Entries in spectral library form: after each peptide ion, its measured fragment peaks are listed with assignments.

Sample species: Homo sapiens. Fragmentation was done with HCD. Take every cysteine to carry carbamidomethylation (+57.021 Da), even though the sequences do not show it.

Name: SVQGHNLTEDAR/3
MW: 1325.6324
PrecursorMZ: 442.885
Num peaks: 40
110.072 10 imm. H
114.092 5
129.103 5
157.134 5
159.113 100 a2+
175.120 5 y1+
185.129 5
185.165 21
187.108 16 b2+
195.088 4 int GH
213.160 11
228.135 3 int VQ
246.157 68 y2+
361.182 4 y3+
394.222 3
420.164 12
478.236 11 y8++
490.228 6 y4+
505.256 3
506.745 11 y9++
532.273 4
532.773 6
533.256 4
552.765 5
553.256 17
561.770 22 y10-H2O++
562.266 36 y10-NH3++
570.773 14 y10++
575.277 13
591.275 29 y5+
601.367 5
674.345 36
700.436 14
704.359 17 y6+
787.433 15
801.378 5 y7-NH3+
818.403 25 y7+
824.169 4
877.382 12
1300.650 3
Conf.: firm